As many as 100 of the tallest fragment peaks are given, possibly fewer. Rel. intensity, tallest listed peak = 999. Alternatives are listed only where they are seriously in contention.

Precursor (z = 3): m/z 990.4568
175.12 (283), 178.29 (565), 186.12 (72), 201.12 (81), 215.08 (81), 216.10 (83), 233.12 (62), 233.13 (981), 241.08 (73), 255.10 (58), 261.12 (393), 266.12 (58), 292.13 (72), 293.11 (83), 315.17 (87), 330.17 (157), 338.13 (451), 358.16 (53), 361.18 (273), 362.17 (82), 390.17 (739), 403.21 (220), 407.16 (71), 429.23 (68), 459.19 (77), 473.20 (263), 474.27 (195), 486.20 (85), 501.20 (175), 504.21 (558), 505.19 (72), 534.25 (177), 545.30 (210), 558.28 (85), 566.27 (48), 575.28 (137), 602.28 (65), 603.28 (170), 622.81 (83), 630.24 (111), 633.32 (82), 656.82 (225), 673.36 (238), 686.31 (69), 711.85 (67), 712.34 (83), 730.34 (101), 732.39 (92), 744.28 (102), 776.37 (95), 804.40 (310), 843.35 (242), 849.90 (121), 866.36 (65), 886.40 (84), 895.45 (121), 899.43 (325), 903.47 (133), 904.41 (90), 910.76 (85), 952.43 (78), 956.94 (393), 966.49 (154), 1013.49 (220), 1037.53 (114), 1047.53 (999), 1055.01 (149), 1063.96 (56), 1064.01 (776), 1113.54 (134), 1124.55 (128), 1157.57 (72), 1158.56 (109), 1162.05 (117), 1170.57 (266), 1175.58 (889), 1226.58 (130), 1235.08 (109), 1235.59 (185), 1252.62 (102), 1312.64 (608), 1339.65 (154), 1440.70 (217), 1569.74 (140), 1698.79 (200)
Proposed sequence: (-17.03)-QEPYENVTLDVEEQHQGSVMQALGER
Conf.: 99%
Chemical formula: C125H193N35O47S
Calculated monoisotopic mass: 2968.3509 Da
Backbone bonds with an ion: 22 of 25
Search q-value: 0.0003
Identified fragments: 1047.53 y10+, 233.13 internal-PY-CO, 1175.58 y11+, 1064.01 y19++, 390.17 internal-EPY, 1312.64 y12+, 504.21 internal-PYEN, 338.13 b3+, 261.12 internal-PY, 956.94 y17++, 899.43 y16++, 804.40 y7+, 175.12 y1+, 361.18 y3+, 1170.57 y21++, 473.20 a4+, 843.35 b7+, 673.36 y6+, 656.82 y12++, 1013.49 y18++, 1440.70 y13+, 545.30 y5+, 1698.79 y15+, 474.27 y4+, 1235.59 y22++ M+1, 501.20 b4+, 603.28 internal-PYENV, 330.17 internal-TLD, 1055.01 y19-H2O++, 1569.74 y14+, 1113.54 y20++, 903.47 y8+, 1226.58 y22-NH3++, 849.90 y15++, 1162.05 y21-NH3++, 630.24 b5+, 1158.56 y11-NH3+, 1235.08 y22++, 744.28 b6+, 776.37 y14-H2O++, 315.17 internal-NVT, 293.11 internal-YE, 712.34 y13-NH3++, 201.12 internal-VT, 241.08 b2+, 1157.57 y11-H2O+, 407.16 internal-YEN, 429.23 internal-VTLD, 711.85 y13-H2O++, 266.12 internal-QH, 358.16 internal-VEE

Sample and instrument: Species sampled: Escherichia coli. Recorded for this sample: run type: fraction series; strain: K12; material: affinity pull-down eluate from cell lysate; genotype: SPA-tagged nusG; treatment: anti-FLAG pull-down, bait NusG; extract: sulfo-SDA crosslinked tryptic peptides, peptide size exclusion fraction; fraction: SEC fraction 07. Proteins were proteolysed with trypsin. Instrument used: Orbitrap Fusion Lumos.